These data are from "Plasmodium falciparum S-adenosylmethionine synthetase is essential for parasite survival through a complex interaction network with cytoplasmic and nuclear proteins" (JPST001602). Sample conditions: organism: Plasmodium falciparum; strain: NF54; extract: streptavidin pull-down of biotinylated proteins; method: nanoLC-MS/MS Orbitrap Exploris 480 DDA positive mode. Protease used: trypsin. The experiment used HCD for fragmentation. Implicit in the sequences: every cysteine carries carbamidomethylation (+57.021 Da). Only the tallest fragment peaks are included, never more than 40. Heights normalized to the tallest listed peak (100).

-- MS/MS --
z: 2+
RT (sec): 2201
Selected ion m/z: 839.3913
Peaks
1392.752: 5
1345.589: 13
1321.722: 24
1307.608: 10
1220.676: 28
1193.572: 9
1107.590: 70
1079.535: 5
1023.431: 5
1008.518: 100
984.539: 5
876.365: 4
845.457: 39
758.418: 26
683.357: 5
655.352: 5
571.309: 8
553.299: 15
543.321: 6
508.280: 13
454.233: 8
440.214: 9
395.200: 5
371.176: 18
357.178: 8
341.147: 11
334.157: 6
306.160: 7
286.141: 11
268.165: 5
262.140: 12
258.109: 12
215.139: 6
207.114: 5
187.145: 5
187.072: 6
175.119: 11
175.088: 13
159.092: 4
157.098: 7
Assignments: y2 +DK (262.140), y4 +FV (508.280), y5 +F (655.352), y8 +YNF (1079.535), y9 +N (1193.572), y10 +N (1307.608), b3 +CPI (371.176), b7 (876.365), b8 +F (1023.431)
Possible identities:
1. CPINNYNFFFVDK (90%)
Modifications: only the fixed ones
Formula: C79H108N18O21S
Calculated monoisotopic mass: 1676.7657 Da
Error: +1.4 ppm
Intensity explained: 14%
Neutral mass: 1676.768 Da
Residues whose order the peaks leave open: C1-I3, Y6-N7, F10-V11, D12-K13
Looks chimeric with: VGEATLVYSPIMLER, 2+, precursor 839.45. Ions: b2 (157.098), y1 (175.119), b3 (286.141), b4 (357.178), b6 (571.309), y7 (845.457), y8 (1008.518), y9 (1107.590), y10 (1220.676), y11 (1321.722)